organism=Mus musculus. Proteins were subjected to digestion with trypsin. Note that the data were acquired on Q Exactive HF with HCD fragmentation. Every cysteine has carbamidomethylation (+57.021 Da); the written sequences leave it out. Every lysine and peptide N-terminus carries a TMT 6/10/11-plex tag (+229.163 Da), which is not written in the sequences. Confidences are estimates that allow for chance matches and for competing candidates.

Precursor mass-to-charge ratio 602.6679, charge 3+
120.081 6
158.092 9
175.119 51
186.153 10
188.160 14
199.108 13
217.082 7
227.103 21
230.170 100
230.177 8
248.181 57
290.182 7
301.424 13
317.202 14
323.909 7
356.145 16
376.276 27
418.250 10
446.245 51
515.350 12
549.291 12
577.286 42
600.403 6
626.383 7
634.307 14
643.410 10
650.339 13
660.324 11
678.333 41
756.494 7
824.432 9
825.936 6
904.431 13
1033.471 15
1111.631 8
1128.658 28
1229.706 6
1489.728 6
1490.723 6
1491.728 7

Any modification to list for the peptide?
No, none.

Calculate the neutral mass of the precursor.
Applying (m/z − 1.00728) × 3 yields 1804.982 Da.

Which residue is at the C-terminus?
It is arginine (R).

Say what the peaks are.
175.119: y1 +R
1128.658: y7
1229.706: y8 +T
317.202: b1 +S
446.245: b2 +E
577.286: b3 +M
678.333: b4 +T
904.431: b6 +PE
1033.471: b7 +E
158.092: y1-NH3
515.350: y2-NH3
643.410: y3-NH3
756.494: y4-NH3
1111.631: y7-NH3
660.324: b4-H2O
418.250: a2
549.291: a3
650.339: a4
199.108: internal-TP
227.103: internal-PE
356.145: internal-PEE
230.170: intact tag

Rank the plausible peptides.
SEMTPEELQKR - 99%

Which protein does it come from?
Small nuclear ribonucleoprotein Sm D2 (Snrpd2, P62317), residues 9 to 19.

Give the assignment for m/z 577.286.
m/z 577.286, ion b3, the first 3 residues (SEM), charge 1+.